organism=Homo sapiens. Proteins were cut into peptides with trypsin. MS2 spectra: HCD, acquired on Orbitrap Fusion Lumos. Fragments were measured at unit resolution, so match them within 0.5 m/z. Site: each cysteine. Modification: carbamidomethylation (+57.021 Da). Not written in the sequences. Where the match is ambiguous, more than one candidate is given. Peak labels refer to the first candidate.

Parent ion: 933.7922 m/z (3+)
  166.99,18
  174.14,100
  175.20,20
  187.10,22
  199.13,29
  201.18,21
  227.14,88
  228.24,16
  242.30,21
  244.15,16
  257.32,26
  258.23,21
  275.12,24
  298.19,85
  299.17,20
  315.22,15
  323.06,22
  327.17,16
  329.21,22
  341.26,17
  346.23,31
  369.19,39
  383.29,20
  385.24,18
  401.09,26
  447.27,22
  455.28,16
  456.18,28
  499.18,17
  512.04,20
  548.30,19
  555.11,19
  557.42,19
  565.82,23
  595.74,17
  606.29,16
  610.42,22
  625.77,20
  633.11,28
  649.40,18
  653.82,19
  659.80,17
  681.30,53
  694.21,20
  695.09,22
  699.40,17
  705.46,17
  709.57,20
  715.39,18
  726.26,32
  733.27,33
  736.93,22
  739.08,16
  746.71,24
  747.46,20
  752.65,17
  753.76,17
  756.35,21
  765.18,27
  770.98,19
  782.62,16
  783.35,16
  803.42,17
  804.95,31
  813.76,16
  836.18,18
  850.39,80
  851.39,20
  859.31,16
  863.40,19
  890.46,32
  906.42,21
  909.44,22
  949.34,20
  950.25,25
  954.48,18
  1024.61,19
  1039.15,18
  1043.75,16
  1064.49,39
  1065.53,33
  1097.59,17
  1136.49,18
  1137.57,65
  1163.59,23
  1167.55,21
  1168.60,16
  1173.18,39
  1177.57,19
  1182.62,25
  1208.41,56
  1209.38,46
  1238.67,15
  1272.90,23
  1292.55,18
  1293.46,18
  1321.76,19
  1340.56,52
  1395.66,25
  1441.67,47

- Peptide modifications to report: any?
  No.

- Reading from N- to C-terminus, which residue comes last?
  K (lysine).

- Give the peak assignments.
  y2 +QK at 275.12 | y3 +A at 346.23 | y4 +T at 447.27 | y5 +T at 548.30 | y6 +T at 649.40 | y8 +SN at 850.39 | y9 +V at 949.34 | y10 +D at 1064.49 | y11 +L at 1177.57 | y12 +D at 1292.55 | y23²⁺ at 1208.41 | y24²⁺ +E at 1272.90 | b4 at 385.24 | b5 +A at 456.18 | b8 +AST at 715.39 | b13 at 1293.46 | y16²⁺ or b17-H2O²⁺ at 859.31 | b12-NH3 or y22-H2O²⁺ at 1163.59 | y8 isotope at 851.39 | y10 isotope at 1065.53

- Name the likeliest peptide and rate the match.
  1. ASPEAASTPRDPIDVDLDVSNTTTAQK (near certain, 99%)

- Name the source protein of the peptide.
  Isoform PML-11 of Protein PML (PML, P29590-11), residues 402 to 428.

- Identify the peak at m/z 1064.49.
  The peak at m/z 1064.49 comes from y10, that is, the last 10 residues (DVSNTTTAQK), charge 1+.

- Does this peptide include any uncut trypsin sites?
  1, after R10.